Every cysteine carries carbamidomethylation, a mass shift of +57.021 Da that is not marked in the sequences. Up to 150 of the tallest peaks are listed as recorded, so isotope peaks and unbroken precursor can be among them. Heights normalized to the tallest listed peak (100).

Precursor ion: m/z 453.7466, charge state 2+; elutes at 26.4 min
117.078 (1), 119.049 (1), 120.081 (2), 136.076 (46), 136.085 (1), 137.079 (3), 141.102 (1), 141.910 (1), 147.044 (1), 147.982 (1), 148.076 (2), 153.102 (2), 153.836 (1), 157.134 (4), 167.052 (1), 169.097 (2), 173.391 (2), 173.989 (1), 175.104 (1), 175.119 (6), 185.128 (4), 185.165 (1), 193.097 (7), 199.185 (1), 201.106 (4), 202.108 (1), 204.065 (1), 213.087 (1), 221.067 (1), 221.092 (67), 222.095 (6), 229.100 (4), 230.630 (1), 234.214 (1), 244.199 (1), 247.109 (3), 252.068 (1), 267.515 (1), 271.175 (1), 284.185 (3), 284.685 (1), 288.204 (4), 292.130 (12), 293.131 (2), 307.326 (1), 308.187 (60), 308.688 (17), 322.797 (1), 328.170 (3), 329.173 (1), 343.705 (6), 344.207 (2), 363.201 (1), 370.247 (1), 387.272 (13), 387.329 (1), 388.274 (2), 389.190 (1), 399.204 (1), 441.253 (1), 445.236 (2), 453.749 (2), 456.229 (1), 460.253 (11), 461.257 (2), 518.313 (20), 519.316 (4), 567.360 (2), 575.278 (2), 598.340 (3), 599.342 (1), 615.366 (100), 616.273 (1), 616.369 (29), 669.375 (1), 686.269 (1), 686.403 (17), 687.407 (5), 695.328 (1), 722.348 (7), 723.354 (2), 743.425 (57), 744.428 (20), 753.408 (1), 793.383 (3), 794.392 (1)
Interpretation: YGAPMVIR
Chance of being right: 99%
Lower-ranked matches: none
Modifications: none; Elemental formula: C41H67N11O10S; Cleavages seen: 7 of 7; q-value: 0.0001; Taxon: Ferrimicrobium acidiphilum; Precursor neutral mass: 905.479 Da; Residues the ladder does not order: none
Annotation:
615.366	y5
221.092	b2
308.187	y5 2+
743.425	y7
136.076	immonium Y
616.369	y5 isotope
744.428	y7 isotope
518.313	y4
686.403	y6
308.688	y5 2+ isotope
387.272	y3
292.130	b3
193.097	a2
222.095	b2 isotope
343.705	y6 2+
175.119	y1
687.407	y6 isotope
288.204	y2
519.316	y4 isotope
201.106	internal-PM-CO
229.100	internal-PM
137.079	immonium Y isotope
598.340	y5-NH3
328.170	internal-PMV
388.274	y3 isotope
344.207	y6 2+ isotope
293.131	b3 isotope
445.236	p-NH3 2+
169.097	internal-AP
453.749	p 2+
441.253	internal-PMVI
271.175	y2-NH3
141.102	internal-AP-CO
370.247	y3-NH3
599.342	y5-NH3 isotope
669.375	y6-NH3
329.173	internal-PMV isotope
202.108	internal-PM-CO isotope
399.204	internal-APMV
Likely co-fragmented peptide: LAFDPTSR [z=2] - b2 185.128, y3 363.201, y4 460.253, y5 575.278, y6 722.348, y7 793.383

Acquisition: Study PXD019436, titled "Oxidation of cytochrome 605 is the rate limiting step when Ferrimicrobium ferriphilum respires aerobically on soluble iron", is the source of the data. Material from Ferrimicrobium acidiphilum DSM 19497 was analysed. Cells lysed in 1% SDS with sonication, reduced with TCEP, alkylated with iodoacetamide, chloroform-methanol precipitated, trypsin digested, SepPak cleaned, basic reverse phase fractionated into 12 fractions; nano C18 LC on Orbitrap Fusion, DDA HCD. Peptides were generated by digestion with trypsin. Fragmentation: HCD; instrument: Orbitrap Fusion.